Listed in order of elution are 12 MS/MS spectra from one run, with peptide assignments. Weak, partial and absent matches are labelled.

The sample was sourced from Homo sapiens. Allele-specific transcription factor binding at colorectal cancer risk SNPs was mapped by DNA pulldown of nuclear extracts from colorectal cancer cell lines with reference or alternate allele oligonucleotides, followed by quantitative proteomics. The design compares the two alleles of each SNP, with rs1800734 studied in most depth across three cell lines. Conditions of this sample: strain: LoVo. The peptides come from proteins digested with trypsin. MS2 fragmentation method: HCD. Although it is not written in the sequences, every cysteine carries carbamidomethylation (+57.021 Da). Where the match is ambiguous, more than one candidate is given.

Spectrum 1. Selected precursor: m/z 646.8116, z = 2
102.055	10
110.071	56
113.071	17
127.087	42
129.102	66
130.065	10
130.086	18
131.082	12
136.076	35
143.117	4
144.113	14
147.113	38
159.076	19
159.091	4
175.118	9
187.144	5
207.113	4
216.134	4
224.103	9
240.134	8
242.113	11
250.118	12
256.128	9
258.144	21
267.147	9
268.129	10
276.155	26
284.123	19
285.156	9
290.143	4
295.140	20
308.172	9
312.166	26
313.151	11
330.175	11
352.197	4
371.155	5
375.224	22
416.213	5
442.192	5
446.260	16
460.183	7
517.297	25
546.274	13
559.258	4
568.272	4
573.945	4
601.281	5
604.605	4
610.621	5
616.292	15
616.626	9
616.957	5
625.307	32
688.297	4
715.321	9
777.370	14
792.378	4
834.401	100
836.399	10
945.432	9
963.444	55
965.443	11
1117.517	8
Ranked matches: {"(+43.01)-ASKEGMEAAVEK": 0.99}
PTMs: carbamylation on the N-terminus
Elemental formula: C52H89N15O21S
Ions assigned:
102.055	10	imm E
110.071	56	?
113.071	17	?
127.087	42	?
129.102	66	y1-H2O+
130.065	10	?
130.086	18	y1-NH3+
131.082	12	?
136.076	35	?
143.117	4	?
144.113	14	?
147.113	38	y1+
159.076	19	?
159.091	4	?
175.118	9	?
187.144	5	?
207.113	4	?
216.134	4	internal-SK
224.103	9	?
240.134	8	?
242.113	11	?
250.118	12	?
256.128	9	?
258.144	21	y2-H2O+
267.147	9	?
268.129	10	?
276.155	26	y2+
284.123	19	?
285.156	9	?
290.143	4	?
295.140	20	?
308.172	9	?
312.166	26	b3-H2O+
313.151	11	b3-NH3+
330.175	11	b3+
352.197	4	?
371.155	5	?
375.224	22	y3+
416.213	5	?
442.192	5	b4-NH3+
446.260	16	y4+
460.183	7	?
517.297	25	y5+
546.274	13	y10++
559.258	4	?
568.272	4	?
573.945	4	?
601.281	5	?
604.605	4	?
610.621	5	?
616.292	15	?
616.626	9	?
616.957	5	?
625.307	32	?
688.297	4	?
715.321	9	?
777.370	14	?
792.378	4	?
834.401	100	y8+
836.399	10	?
945.432	9	y9-H2O+
963.444	55	y9+
965.443	11	?
1117.517	8	?

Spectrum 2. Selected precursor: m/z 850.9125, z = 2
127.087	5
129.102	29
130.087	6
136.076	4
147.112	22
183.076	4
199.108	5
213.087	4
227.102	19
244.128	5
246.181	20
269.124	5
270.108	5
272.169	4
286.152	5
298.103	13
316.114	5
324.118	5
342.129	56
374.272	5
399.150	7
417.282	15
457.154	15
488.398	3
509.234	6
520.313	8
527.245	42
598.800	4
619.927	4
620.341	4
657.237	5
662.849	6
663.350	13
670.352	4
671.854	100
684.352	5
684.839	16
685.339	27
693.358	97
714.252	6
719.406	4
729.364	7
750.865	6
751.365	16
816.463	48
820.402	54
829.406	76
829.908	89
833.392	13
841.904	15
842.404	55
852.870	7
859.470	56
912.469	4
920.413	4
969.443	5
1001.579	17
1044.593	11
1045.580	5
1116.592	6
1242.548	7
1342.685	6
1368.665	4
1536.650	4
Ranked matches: {"(+43.01)-EADPEDGKPVMDKVK": 0.98}
PTMs: carbamylation on the N-terminus
Elemental formula: C71H117N19O27S
Ions assigned:
127.087	5	?
129.102	29	y1-H2O+
130.087	6	y1-NH3+
136.076	4	?
147.112	22	y1+
183.076	4	?
199.108	5	?
213.087	4	?
227.102	19	?
244.128	5	?
246.181	20	y2+
269.124	5	?
270.108	5	?
272.169	4	?
286.152	5	?
298.103	13	?
316.114	5	?
324.118	5	internal-DPE-H2O
342.129	56	internal-DPE
374.272	5	y3+
399.150	7	internal-PEDG
417.282	15	?
457.154	15	internal-DPED
488.398	3	?
509.234	6	?
520.313	8	?
527.245	42	internal-PEDGK
598.800	4	?
619.927	4	?
620.341	4	y5+
657.237	5	?
662.849	6	y12-H2O++
663.350	13	y12-NH3++
670.352	4	internal-PVMDKV
671.854	100	y12++
684.352	5	?
684.839	16	?
685.339	27	?
693.358	97	?
714.252	6	?
719.406	4	y6+
729.364	7	y13++
750.865	6	?
751.365	16	?
816.463	48	y7+
820.402	54	?
829.406	76	?
829.908	89	?
833.392	13	?
841.904	15	p-H2O++
842.404	55	p-NH3++
852.870	7	?
859.470	56	?
912.469	4	?
920.413	4	?
969.443	5	?
1001.579	17	y9+
1044.593	11	?
1045.580	5	?
1116.592	6	y10+
1242.548	7	?
1342.685	6	y12+
1368.665	4	?
1536.650	4	?

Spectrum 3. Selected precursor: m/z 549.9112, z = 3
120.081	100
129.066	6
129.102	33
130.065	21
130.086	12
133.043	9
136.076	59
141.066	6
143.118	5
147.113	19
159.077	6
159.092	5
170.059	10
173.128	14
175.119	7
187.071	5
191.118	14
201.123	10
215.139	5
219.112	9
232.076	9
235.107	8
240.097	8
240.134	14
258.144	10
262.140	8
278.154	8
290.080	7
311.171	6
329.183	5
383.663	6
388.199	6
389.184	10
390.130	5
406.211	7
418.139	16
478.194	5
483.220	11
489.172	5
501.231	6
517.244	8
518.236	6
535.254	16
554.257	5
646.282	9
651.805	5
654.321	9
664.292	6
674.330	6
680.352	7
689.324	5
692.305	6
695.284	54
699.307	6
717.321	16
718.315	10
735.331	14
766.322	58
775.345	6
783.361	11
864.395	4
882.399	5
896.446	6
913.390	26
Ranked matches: {"EKQDYAFACEQMK": 0.99}
PTMs: only the fixed ones
Elemental formula: C70H106N18O24S2
Ions assigned:
120.081	100	imm F
129.066	6	?
129.102	33	y1-H2O+
130.065	21	?
130.086	12	y1-NH3+
133.043	9	imm C(cam)
136.076	59	imm Y
141.066	6	?
143.118	5	?
147.113	19	y1+
159.077	6	?
159.092	5	?
170.059	10	?
173.128	14	?
175.119	7	?
187.071	5	?
191.118	14	internal-AF-CO
201.123	10	?
215.139	5	?
219.112	9	internal-AF
232.076	9	internal-AC
235.107	8	internal-YA
240.097	8	?
240.134	14	b2-H2O+
258.144	10	b2+
262.140	8	?
278.154	8	y2+
290.080	7	internal-CE
311.171	6	?
329.183	5	?
383.663	6	y6++
388.199	6	y3-H2O+
389.184	10	y3-NH3+
390.130	5	?
406.211	7	y3+
418.139	16	internal-CEQ
478.194	5	internal-QDYA
483.220	11	b4-H2O+
489.172	5	?
501.231	6	b4+
517.244	8	y4-H2O+
518.236	6	?
535.254	16	y4+
554.257	5	?
646.282	9	b5-H2O+
651.805	5	?
654.321	9	?
664.292	6	b5+
674.330	6	?
680.352	7	?
689.324	5	?
692.305	6	?
695.284	54	y5+
699.307	6	?
717.321	16	b6-H2O+
718.315	10	?
735.331	14	b6+
766.322	58	y6+
775.345	6	?
783.361	11	?
864.395	4	b7-H2O+
882.399	5	b7+
896.446	6	?
913.390	26	y7+

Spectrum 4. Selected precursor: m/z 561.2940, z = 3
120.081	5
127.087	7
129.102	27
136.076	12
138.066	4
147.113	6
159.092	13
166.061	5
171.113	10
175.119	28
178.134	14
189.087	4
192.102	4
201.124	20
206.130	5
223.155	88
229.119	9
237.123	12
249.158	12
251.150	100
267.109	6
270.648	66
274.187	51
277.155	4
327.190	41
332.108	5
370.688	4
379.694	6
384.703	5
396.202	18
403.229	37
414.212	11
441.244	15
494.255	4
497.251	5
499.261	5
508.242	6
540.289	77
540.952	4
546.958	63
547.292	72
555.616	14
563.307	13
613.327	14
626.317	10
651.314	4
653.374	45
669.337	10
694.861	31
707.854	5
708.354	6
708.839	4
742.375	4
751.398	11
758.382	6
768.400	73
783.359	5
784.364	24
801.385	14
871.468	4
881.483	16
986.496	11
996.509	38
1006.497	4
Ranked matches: {"(+43.01)-HLYTKDIDIHEVR": 0.90, "HLYTK(+43.01)DIDIHEVR": 0.10}
Same sequence; the site is what is uncertain.
PTMs: carbamylation on the N-terminus
Elemental formula: C74H116N22O23
Ions assigned (best match):
120.081	5	?
127.087	7	?
129.102	27	?
136.076	12	imm Y
138.066	4	?
147.113	6	?
159.092	13	?
166.061	5	?
171.113	10	?
175.119	28	y1+
178.134	14	?
189.087	4	?
192.102	4	?
201.124	20	internal-DI-CO
206.130	5	?
223.155	88	internal-IH-CO
229.119	9	internal-DI
237.123	12	?
249.158	12	internal-LY-CO
251.150	100	internal-IH
267.109	6	internal-HE
270.648	66	y4++
274.187	51	y2+
277.155	4	internal-LY
327.190	41	y5++
332.108	5	?
370.688	4	?
379.694	6	?
384.703	5	y6++
396.202	18	?
403.229	37	y3+
414.212	11	?
441.244	15	y7++
494.255	4	?
497.251	5	?
499.261	5	?
508.242	6	internal-YTKD
540.289	77	y4+
540.952	4	?
546.958	63	?
547.292	72	?
555.616	14	p-NH3+++
563.307	13	?
613.327	14	y10++
626.317	10	?
651.314	4	?
653.374	45	y5+
669.337	10	b5-NH3+
694.861	31	y11++
707.854	5	?
708.354	6	?
708.839	4	?
742.375	4	?
751.398	11	y12++
758.382	6	?
768.400	73	y6+
783.359	5	?
784.364	24	b6-NH3+
801.385	14	b6+
871.468	4	?
881.483	16	y7+
986.496	11	?
996.509	38	y8+
1006.497	4	?

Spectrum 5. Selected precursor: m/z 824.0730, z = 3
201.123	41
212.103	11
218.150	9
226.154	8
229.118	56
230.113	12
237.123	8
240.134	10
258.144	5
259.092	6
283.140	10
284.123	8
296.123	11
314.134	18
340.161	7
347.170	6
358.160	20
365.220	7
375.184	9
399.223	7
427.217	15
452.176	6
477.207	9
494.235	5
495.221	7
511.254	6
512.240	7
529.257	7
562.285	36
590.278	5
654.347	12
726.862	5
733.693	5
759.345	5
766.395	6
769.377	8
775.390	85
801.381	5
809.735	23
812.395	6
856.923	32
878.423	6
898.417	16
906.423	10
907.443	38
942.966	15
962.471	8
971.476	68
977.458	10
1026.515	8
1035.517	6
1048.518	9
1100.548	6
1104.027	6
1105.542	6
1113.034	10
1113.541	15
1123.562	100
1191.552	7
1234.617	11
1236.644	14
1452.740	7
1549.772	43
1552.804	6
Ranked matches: {"VEEK(+43.01)GATYPSEIPKEDSTTFAK": 0.70, "(+43.01)-VEEKGATYPSEIPKEDSTTFAK": 0.30}
Same sequence; the site is what is uncertain.
Ions assigned (best match):
201.123	41	a2+
212.103	11	internal-GAT-H2O
218.150	9	y2+
226.154	8	internal-PK
229.118	56	b2+
230.113	12	internal-GAT
237.123	8	?
240.134	10	internal-KE-H2O
258.144	5	internal-KE
259.092	6	internal-EE
283.140	10	?
284.123	8	?
296.123	11	internal-PSE-H2O
314.134	18	internal-PSE
340.161	7	?
347.170	6	?
358.160	20	b3+
365.220	7	y3+
375.184	9	?
399.223	7	?
427.217	15	internal-PSEI
452.176	6	?
477.207	9	?
494.235	5	?
495.221	7	?
511.254	6	b4-H2O+
512.240	7	b4-NH3+
529.257	7	b4+
562.285	36	y10++
590.278	5	?
654.347	12	y6+
726.862	5	y13++
733.693	5	?
759.345	5	?
766.395	6	y14-H2O++
769.377	8	y7+
775.390	85	y14++
801.381	5	?
809.735	23	?
812.395	6	?
856.923	32	y15++
878.423	6	?
898.417	16	y8+
906.423	10	?
907.443	38	y16++
942.966	15	y17++
962.471	8	y18-H2O++
971.476	68	y18++
977.458	10	?
1026.515	8	y9+
1035.517	6	?
1048.518	9	y19-NH3++
1100.548	6	?
1104.027	6	?
1105.542	6	y10-H2O+
1113.034	10	y20-NH3++
1113.541	15	y20-NH3++ M+1
1123.562	100	y10+
1191.552	7	?
1234.617	11	?
1236.644	14	y11+
1452.740	7	?
1549.772	43	y14+
1552.804	6	?

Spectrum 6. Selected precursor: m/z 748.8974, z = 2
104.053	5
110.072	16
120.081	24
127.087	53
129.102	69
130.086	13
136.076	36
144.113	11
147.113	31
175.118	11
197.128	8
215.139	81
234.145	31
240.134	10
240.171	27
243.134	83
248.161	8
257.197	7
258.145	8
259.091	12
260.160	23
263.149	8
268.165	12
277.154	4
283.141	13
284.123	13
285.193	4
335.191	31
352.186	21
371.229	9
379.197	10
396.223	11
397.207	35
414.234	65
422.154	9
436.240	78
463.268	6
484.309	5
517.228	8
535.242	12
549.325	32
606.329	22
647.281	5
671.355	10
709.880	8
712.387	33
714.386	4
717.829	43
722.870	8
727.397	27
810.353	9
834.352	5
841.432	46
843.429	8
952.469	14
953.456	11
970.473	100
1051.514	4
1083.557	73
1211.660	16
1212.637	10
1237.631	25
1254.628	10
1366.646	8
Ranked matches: {"(+43.01)-IEKLEEYITTSK": 0.99}
PTMs: carbamylation on the N-terminus
Elemental formula: C66H109N15O24
Ions assigned:
104.053	5	?
110.072	16	?
120.081	24	?
127.087	53	?
129.102	69	a1+
130.086	13	y1-NH3+
136.076	36	imm Y
144.113	11	?
147.113	31	y1+
175.118	11	?
197.128	8	internal-IT-H2O
215.139	81	internal-IT
234.145	31	y2+
240.134	10	?
240.171	27	?
243.134	83	internal-LE
248.161	8	?
257.197	7	?
258.145	8	a2+
259.091	12	internal-EE
260.160	23	?
263.149	8	?
268.165	12	?
277.154	4	internal-YI
283.141	13	?
284.123	13	?
285.193	4	?
335.191	31	y3+
352.186	21	?
371.229	9	internal-EKL
379.197	10	?
396.223	11	b3-H2O+
397.207	35	b3-NH3+
414.234	65	b3+
422.154	9	internal-EEY
436.240	78	y4+
463.268	6	?
484.309	5	?
517.228	8	?
535.242	12	internal-LEEY
549.325	32	y5+
606.329	22	y10++
647.281	5	?
671.355	10	?
709.880	8	?
712.387	33	y6+
714.386	4	?
717.829	43	?
722.870	8	?
727.397	27	?
810.353	9	?
834.352	5	?
841.432	46	y7+
843.429	8	?
952.469	14	y8-H2O+
953.456	11	?
970.473	100	y8+
1051.514	4	?
1083.557	73	y9+
1211.660	16	y10+
1212.637	10	?
1237.631	25	?
1254.628	10	?
1366.646	8	?

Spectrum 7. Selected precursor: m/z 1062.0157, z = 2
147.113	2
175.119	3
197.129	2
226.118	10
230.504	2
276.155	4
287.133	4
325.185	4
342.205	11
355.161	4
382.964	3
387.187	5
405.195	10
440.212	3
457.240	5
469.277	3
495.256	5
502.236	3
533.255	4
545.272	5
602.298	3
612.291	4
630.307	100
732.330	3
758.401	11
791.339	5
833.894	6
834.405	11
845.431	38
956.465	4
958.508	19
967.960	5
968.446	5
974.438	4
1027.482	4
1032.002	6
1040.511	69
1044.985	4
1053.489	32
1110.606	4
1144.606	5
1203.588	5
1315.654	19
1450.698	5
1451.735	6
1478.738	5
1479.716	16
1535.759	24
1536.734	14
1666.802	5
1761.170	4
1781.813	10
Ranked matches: {"(+43.01)-GLKDMGYGNWISKPQEEK": 0.99}
PTMs: carbamylation on the N-terminus
Elemental formula: C93H143N25O30S
Ions assigned:
147.113	2	y1+
175.119	3	?
197.129	2	?
226.118	10	internal-PQ
230.504	2	?
276.155	4	y2+
287.133	4	?
325.185	4	b3-NH3+
342.205	11	?
355.161	4	internal-PQE
382.964	3	?
387.187	5	y3-H2O+
405.195	10	y3+
440.212	3	b4-NH3+
457.240	5	b4+
469.277	3	?
495.256	5	?
502.236	3	?
533.255	4	y4+
545.272	5	?
602.298	3	?
612.291	4	y5-H2O+
630.307	100	y5+
732.330	3	?
758.401	11	y6+
791.339	5	b7-NH3+
833.894	6	y14++
834.405	11	?
845.431	38	y7+
956.465	4	?
958.508	19	y8+
967.960	5	?
968.446	5	?
974.438	4	?
1027.482	4	?
1032.002	6	?
1040.511	69	?
1044.985	4	?
1053.489	32	p-NH3++
1110.606	4	?
1144.606	5	y9+
1203.588	5	?
1315.654	19	y11+
1450.698	5	?
1451.735	6	?
1478.738	5	y12+
1479.716	16	?
1535.759	24	y13+
1536.734	14	?
1666.802	5	y14+
1761.170	4	?
1781.813	10	y15+

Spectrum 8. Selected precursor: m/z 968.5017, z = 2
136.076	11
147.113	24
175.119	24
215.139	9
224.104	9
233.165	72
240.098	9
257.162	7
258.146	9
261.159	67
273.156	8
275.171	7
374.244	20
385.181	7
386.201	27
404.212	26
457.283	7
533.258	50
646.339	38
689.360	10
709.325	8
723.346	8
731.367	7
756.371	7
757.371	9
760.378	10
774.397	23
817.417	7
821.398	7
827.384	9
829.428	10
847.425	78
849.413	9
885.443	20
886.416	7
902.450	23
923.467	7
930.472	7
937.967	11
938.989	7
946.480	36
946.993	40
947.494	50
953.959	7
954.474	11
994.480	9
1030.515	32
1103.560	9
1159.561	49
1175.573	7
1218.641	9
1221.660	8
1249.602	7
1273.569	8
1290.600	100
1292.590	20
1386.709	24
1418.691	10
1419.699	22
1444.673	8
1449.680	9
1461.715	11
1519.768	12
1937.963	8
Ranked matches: {"FLLTK(+43.01)MEQQQLEEQK": 0.99}
PTMs: carbamylation on K5
Elemental formula: C84H138N22O28S
Ions assigned:
136.076	11	?
147.113	24	y1+
175.119	24	?
215.139	9	internal-LT
224.104	9	?
233.165	72	a2+
240.098	9	?
257.162	7	y2-H2O+
258.146	9	y2-NH3+
261.159	67	b2+
273.156	8	internal-TK(+43.01)
275.171	7	y2+
374.244	20	b3+
385.181	7	internal-QQQ
386.201	27	y3-H2O+
404.212	26	y3+
457.283	7	b4-H2O+
533.258	50	y4+
646.339	38	y5+
689.360	10	?
709.325	8	?
723.346	8	?
731.367	7	?
756.371	7	?
757.371	9	y6-NH3+
760.378	10	?
774.397	23	y6+
817.417	7	?
821.398	7	?
827.384	9	?
829.428	10	?
847.425	78	?
849.413	9	?
885.443	20	y7-NH3+
886.416	7	?
902.450	23	y7+
923.467	7	?
930.472	7	?
937.967	11	?
938.989	7	?
946.480	36	?
946.993	40	?
947.494	50	?
953.959	7	?
954.474	11	?
994.480	9	?
1030.515	32	y8+
1103.560	9	?
1159.561	49	y9+
1175.573	7	?
1218.641	9	?
1221.660	8	?
1249.602	7	?
1273.569	8	y10-NH3+
1290.600	100	y10+
1292.590	20	?
1386.709	24	b11-NH3+
1418.691	10	?
1419.699	22	?
1444.673	8	y11-NH3+
1449.680	9	?
1461.715	11	y11+
1519.768	12	?
1937.963	8	?

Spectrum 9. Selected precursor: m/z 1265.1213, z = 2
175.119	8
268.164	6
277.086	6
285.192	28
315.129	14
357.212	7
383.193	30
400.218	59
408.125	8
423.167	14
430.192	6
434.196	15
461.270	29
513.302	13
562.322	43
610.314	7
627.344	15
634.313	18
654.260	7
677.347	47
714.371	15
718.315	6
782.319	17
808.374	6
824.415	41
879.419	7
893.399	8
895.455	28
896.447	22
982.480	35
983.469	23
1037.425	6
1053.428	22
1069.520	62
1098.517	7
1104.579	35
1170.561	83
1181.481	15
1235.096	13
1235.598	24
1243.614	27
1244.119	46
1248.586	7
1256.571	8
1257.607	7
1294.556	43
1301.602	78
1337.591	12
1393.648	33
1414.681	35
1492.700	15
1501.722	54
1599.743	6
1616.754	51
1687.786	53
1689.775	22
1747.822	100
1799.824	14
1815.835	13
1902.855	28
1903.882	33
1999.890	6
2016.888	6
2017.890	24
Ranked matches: {"(+43.01)-LKDLNSQADSLMTSSAFDTSQVK": 0.85}
PTMs: carbamylation on the N-terminus
Elemental formula: C105H173N29O41S
Ions assigned:
175.119	8	?
268.164	6	b2-NH3+
277.086	6	?
285.192	28	b2+
315.129	14	internal-QAD
357.212	7	y3-NH3+
383.193	30	b3-NH3+
400.218	59	b3+
408.125	8	?
423.167	14	?
430.192	6	internal-DLNS
434.196	15	?
461.270	29	y4+
513.302	13	b4+
562.322	43	y5+
610.314	7	b5-NH3+
627.344	15	b5+
634.313	18	?
654.260	7	?
677.347	47	y6+
714.371	15	b6+
718.315	6	?
782.319	17	?
808.374	6	?
824.415	41	y7+
879.419	7	?
893.399	8	?
895.455	28	y8+
896.447	22	b8-NH3+
982.480	35	y9+
983.469	23	?
1037.425	6	?
1053.428	22	?
1069.520	62	y10+
1098.517	7	b10-NH3+
1104.579	35	?
1170.561	83	y11+
1181.481	15	?
1235.096	13	?
1235.598	24	?
1243.614	27	?
1244.119	46	?
1248.586	7	?
1256.571	8	?
1257.607	7	?
1294.556	43	?
1301.602	78	y12+
1337.591	12	?
1393.648	33	?
1414.681	35	y13+
1492.700	15	?
1501.722	54	y14+
1599.743	6	y15-NH3+
1616.754	51	y15+
1687.786	53	y16+
1689.775	22	?
1747.822	100	?
1799.824	14	?
1815.835	13	y17+
1902.855	28	y18+
1903.882	33	?
1999.890	6	y19-NH3+
2016.888	6	y19+
2017.890	24	?

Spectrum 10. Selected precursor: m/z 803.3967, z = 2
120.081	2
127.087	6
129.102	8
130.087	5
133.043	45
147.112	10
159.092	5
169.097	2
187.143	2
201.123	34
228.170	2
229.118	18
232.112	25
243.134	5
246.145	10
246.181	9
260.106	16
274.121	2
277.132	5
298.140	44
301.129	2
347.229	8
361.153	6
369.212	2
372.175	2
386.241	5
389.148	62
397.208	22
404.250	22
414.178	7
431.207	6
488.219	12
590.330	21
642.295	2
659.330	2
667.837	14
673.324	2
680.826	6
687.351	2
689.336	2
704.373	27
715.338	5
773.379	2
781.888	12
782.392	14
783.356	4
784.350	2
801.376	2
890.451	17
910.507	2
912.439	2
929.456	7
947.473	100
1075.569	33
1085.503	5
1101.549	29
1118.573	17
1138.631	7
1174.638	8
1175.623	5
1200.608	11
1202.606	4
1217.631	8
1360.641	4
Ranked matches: {"DLCVK(+43.01)GWNWGTVK": 0.99}
PTMs: carbamylation on K5
Elemental formula: C72H108N20O20S
Ions assigned:
120.081	2	?
127.087	6	?
129.102	8	y1-H2O+
130.087	5	y1-NH3+
133.043	45	imm C(cam)
147.112	10	y1+
159.092	5	imm W
169.097	2	?
187.143	2	?
201.123	34	a2+
228.170	2	y2-H2O+
229.118	18	b2+
232.112	25	internal-CV-CO
243.134	5	?
246.145	10	?
246.181	9	y2+
260.106	16	internal-CV
274.121	2	internal-LC
277.132	5	?
298.140	44	?
301.129	2	internal-WN
347.229	8	y3+
361.153	6	a3+
369.212	2	?
372.175	2	?
386.241	5	y4-H2O+
389.148	62	b3+
397.208	22	?
404.250	22	y4+
414.178	7	?
431.207	6	internal-CVK(+43.01)
488.219	12	b4+
590.330	21	y5+
642.295	2	b5-NH3+
659.330	2	?
667.837	14	?
673.324	2	?
680.826	6	y11-NH3++
687.351	2	y6-NH3+
689.336	2	y11++
704.373	27	y6+
715.338	5	?
773.379	2	?
781.888	12	?
782.392	14	?
783.356	4	?
784.350	2	?
801.376	2	?
890.451	17	y7+
910.507	2	?
912.439	2	?
929.456	7	y8-H2O+
947.473	100	y8+
1075.569	33	?
1085.503	5	?
1101.549	29	y9-NH3+
1118.573	17	y9+
1138.631	7	?
1174.638	8	?
1175.623	5	?
1200.608	11	y10-NH3+
1202.606	4	?
1217.631	8	y10+
1360.641	4	y11-NH3+

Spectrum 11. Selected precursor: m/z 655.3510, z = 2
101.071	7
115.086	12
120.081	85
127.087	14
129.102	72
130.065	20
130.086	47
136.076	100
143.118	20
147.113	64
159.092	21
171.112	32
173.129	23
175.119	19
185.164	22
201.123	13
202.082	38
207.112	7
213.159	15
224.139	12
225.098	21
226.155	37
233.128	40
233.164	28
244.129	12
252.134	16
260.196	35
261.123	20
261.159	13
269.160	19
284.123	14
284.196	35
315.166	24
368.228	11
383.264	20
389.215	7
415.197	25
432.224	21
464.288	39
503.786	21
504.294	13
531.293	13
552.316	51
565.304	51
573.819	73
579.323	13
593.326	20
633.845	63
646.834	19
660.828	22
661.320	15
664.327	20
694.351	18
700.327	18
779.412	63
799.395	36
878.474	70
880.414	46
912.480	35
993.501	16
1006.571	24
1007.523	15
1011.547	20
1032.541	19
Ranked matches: {"(+43.01)-YPKVWEGFIK": 0.99}
PTMs: carbamylation on the N-terminus
Elemental formula: C65H92N14O15
Ions assigned:
101.071	7	?
115.086	12	?
120.081	85	imm F
127.087	14	?
129.102	72	y1-H2O+
130.065	20	?
130.086	47	y1-NH3+
136.076	100	imm Y
143.118	20	?
147.113	64	y1+
159.092	21	imm W
171.112	32	?
173.129	23	?
175.119	19	?
185.164	22	?
201.123	13	?
202.082	38	?
207.112	7	?
213.159	15	?
224.139	12	?
225.098	21	?
226.155	37	?
233.128	40	?
233.164	28	?
244.129	12	?
252.134	16	?
260.196	35	y2+
261.123	20	?
261.159	13	?
269.160	19	?
284.123	14	?
284.196	35	?
315.166	24	?
368.228	11	?
383.264	20	?
389.215	7	?
415.197	25	b3-NH3+
432.224	21	b3+
464.288	39	y4+
503.786	21	y8++
504.294	13	?
531.293	13	b4+
552.316	51	y9++
565.304	51	?
573.819	73	?
579.323	13	?
593.326	20	y5+
633.845	63	?
646.834	19	p-NH3++
660.828	22	?
661.320	15	?
664.327	20	?
694.351	18	?
700.327	18	?
779.412	63	y6+
799.395	36	?
878.474	70	y7+
880.414	46	?
912.480	35	?
993.501	16	?
1006.571	24	y8+
1007.523	15	?
1011.547	20	?
1032.541	19	?

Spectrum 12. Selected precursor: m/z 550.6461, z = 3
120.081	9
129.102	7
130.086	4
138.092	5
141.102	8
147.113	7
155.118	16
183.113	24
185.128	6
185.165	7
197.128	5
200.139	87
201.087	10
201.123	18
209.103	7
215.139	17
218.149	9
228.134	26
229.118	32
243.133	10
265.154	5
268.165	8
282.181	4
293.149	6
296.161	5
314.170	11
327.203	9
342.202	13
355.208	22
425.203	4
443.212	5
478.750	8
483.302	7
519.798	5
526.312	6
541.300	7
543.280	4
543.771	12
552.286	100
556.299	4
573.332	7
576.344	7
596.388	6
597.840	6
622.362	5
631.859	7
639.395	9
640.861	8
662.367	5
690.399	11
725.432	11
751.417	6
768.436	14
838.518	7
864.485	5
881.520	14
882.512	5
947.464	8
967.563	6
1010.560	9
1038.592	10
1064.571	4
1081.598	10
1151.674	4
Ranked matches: {"(+43.01)-NLVELAELELKHAK": 0.90, "NLVELAELELK(+43.01)HAK": 0.05}
Same sequence; the site is what is uncertain.
PTMs: carbamylation on the N-terminus
Elemental formula: C73H124N20O23
Ions assigned (best match):
120.081	9	?
129.102	7	y1-H2O+
130.086	4	y1-NH3+
138.092	5	?
141.102	8	?
147.113	7	y1+
155.118	16	?
183.113	24	?
185.128	6	?
185.165	7	?
197.128	5	?
200.139	87	y2-H2O+
201.087	10	?
201.123	18	y2-NH3+
209.103	7	?
215.139	17	?
218.149	9	y2+
228.134	26	?
229.118	32	?
243.133	10	?
265.154	5	?
268.165	8	?
282.181	4	?
293.149	6	?
296.161	5	internal-ELA-H2O
314.170	11	internal-ELA
327.203	9	?
342.202	13	internal-LVE
355.208	22	y3+
425.203	4	?
443.212	5	internal-ELAE
478.750	8	?
483.302	7	y4+
519.798	5	y9++
526.312	6	?
541.300	7	?
543.280	4	?
543.771	12	?
552.286	100	?
556.299	4	?
573.332	7	?
576.344	7	y10++
596.388	6	y5+
597.840	6	?
622.362	5	?
631.859	7	y11-H2O++
639.395	9	?
640.861	8	y11++
662.367	5	?
690.399	11	y12++
725.432	11	y6+
751.417	6	?
768.436	14	?
838.518	7	y7+
864.485	5	?
881.520	14	?
882.512	5	?
947.464	8	?
967.563	6	y8+
1010.560	9	?
1038.592	10	y9+
1064.571	4	?
1081.598	10	?
1151.674	4	y10+